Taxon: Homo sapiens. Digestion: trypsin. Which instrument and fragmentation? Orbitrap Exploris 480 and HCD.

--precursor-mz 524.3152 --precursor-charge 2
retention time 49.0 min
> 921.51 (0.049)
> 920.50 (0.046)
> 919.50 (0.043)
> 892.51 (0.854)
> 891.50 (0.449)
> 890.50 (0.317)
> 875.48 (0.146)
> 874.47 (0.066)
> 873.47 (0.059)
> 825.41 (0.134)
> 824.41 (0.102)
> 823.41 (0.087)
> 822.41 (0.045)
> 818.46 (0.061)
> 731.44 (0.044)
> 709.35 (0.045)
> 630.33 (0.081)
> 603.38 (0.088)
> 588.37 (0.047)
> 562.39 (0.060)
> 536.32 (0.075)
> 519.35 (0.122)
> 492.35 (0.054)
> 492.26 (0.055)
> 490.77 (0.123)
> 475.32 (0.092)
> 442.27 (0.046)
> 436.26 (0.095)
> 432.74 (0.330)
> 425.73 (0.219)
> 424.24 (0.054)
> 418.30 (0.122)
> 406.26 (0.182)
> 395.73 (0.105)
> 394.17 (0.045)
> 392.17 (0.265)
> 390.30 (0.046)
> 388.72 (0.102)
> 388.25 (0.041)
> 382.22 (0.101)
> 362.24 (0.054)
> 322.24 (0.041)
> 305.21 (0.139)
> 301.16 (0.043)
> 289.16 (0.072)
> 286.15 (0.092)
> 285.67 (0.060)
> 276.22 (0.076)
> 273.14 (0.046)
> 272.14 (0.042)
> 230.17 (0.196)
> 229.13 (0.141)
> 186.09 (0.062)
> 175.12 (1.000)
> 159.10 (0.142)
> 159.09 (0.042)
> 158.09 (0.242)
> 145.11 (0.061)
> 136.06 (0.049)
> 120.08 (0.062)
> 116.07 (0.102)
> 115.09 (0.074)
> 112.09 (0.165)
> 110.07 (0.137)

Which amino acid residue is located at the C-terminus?
Arginine [R].

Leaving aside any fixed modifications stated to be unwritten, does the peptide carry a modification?
Yes. To be listed: a TMTpro tag on the N-terminus.

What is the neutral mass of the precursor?
1046.616 Da, obtained as 2 × (m/z − 1.00728).

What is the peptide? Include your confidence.
[TMTpro]-LGQQAAR
Probability: 0.95

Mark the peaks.
  175.12 y1
  158.09 y1-NH3
  112.09 imm(R-NH3)
  229.13 y2-NH3
  305.21 tag ion
  418.30 b1
  475.32 b2
  603.38 b3
  630.33 y6
  390.30 a1
  731.44 b4

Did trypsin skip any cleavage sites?
No missed sites.

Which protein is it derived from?
Centrosomal protein of 131 kDa (CEP131, Q9UPN4), residues 807 to 813.

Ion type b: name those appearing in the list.
b1, b2, b3 and b4.

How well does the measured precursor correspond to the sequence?
The m/z should be 524.3151 in theory, so the error is +0.1 ppm.